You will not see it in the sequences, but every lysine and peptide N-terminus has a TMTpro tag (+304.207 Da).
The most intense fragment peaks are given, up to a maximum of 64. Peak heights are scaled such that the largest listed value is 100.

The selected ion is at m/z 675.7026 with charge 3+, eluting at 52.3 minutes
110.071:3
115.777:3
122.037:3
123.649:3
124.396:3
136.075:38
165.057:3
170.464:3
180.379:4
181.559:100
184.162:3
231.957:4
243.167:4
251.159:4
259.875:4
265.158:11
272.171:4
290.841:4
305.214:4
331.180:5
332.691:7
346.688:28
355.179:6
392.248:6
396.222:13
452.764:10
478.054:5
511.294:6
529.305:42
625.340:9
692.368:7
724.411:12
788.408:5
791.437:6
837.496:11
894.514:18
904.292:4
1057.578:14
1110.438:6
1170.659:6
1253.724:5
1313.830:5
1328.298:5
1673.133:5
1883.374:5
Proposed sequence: SHYVLYGLVAAM[+15.9949]QPR
Assignment confidence: very strong, 99%
Alternatives: none in contention
Formula: C86[13C]7H146N22[15N]2O24S
Error: +1.1 ppm
Intensity explained: 55%
Protein: 26S proteasome non-ATPase regulatory subunit 2 (PSMD2, Q13200)
Position in protein: 814-828
Species: Homo sapiens
Stretches of unproven order: Y6-L8, V9-Q13, P14-R15
What each peak is: immonium H = 110.07, immonium Y = 136.08, b2++ = 265.16, y2+ = 272.17, tag ion = 305.21, b3++ = 346.69, b1+ = 392.25, b4++ = 396.22, b5++ = 452.76, b2-H2O+ = 511.29, b2+ = 529.31, y6-CH4SO+ = 625.34, b3+ = 692.37, y7-CH4SO+ = 724.41, y7+ = 788.41, b4+ = 791.44, y8-CH4SO+ = 837.50, y9-CH4SO+ = 894.51, y10-CH4SO+ = 1057.58, y11-CH4SO+ = 1170.66

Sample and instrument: The sample was taken from Homo sapiens. Conditions of this sample: strain: HEK293T; material: cell lysate; extract: DBIA-labelled cysteine peptides, streptavidin enrichment. The protease used was trypsin. MS2 spectra: HCD, acquired on Orbitrap Eclipse.